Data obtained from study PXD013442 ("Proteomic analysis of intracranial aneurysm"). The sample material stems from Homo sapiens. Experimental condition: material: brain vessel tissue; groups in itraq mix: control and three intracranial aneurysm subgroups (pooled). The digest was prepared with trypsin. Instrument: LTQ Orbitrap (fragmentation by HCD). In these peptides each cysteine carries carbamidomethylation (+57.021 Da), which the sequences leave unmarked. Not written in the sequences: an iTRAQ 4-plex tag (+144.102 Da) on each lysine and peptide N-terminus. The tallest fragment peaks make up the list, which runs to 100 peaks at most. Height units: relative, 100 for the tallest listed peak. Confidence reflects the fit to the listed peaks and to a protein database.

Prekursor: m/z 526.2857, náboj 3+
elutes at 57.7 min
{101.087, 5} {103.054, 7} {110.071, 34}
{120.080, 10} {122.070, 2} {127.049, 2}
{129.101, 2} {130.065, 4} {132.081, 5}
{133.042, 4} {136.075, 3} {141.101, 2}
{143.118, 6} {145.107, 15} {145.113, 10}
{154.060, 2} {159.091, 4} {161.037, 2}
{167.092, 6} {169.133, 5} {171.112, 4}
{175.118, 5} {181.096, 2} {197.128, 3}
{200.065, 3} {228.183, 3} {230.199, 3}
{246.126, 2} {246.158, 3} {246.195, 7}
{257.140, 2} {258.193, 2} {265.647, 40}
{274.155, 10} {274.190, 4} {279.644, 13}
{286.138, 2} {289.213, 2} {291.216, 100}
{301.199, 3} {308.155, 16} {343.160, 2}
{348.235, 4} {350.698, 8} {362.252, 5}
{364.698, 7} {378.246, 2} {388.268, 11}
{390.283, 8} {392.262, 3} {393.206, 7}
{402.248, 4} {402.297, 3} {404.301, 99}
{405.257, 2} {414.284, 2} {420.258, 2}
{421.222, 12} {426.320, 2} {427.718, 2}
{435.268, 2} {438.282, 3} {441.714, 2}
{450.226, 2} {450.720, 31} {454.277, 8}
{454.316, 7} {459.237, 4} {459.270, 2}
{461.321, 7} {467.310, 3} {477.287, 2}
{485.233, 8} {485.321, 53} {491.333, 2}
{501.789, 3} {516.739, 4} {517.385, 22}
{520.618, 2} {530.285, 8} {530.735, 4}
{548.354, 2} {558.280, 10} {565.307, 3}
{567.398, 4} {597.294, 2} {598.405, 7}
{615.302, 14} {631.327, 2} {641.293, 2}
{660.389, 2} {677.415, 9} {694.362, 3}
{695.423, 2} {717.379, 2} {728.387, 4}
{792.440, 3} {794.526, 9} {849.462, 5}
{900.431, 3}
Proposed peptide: EFHGLGDCIIK, 99%
Matched intensity: 56%
Backbone bonds with an ion: 10 of 10
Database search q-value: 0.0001
Protein: ADP/ATP translocase 1 (SLC25A4, P12235)
Species: Homo sapiens
Neutral mass: 1575.835 Da
Fragment matches:
* 110.071 = imm H
* 120.080 = imm F
* 133.042 = imm C(cam)
* 143.118 = GL-CO internal
* 171.112 = GL internal
* 246.158 = a(1)
* 274.155 = b(1)
* 274.190 = y(1)-NH3
* 279.644 = b(3)++
* 286.138 = LGD internal
* 291.216 = y(1)
* 308.155 = b(4)++
* 343.160 = GLGD internal
* 364.698 = b(5)++
* 393.206 = b(6)++
* 404.301 = y(2)
* 421.222 = b(2)
* 441.714 = b(7)-H2O++
* 450.720 = b(7)++
* 517.385 = y(3)
* 530.285 = a(3)
* 530.735 = b(8)++
* 558.280 = b(3)
* 597.294 = b(4)-H2O
* 615.302 = b(4)
* 660.389 = y(4)-NH3
* 677.415 = y(4)
* 728.387 = b(5)
* 792.440 = y(5)
* 849.462 = y(6)
* 900.431 = b(7)